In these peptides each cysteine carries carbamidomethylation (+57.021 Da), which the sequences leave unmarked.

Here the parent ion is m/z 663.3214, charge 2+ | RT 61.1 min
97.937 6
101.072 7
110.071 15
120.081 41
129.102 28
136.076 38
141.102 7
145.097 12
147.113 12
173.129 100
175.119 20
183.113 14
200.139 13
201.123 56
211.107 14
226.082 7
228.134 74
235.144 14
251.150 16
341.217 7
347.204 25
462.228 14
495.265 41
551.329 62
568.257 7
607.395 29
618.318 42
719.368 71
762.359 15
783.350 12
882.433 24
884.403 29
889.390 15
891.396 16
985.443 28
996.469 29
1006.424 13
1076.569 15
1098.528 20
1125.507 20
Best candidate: SLENYTGVDTAR
Certainty: firm
Modified residues: none; Residues whose order the peaks leave open: S1-L2, G7-V8, T10-A11
Explained peaks: 136.076 Imm-Y | 173.129 a2+ | 175.119 y1+ | 183.113 b2-H2O+ | 201.123 b2+ | 347.204 y3+ | 462.228 y4+ | 618.318 y6+ | 719.368 y7+ | 882.433 y8+ | 996.469 y9+ | 1125.507 y10+

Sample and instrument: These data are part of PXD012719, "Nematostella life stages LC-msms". Origin (species): Nematostella vectensis. Protease used: trypsin. Note that the data were acquired on Q Exactive with HCD fragmentation.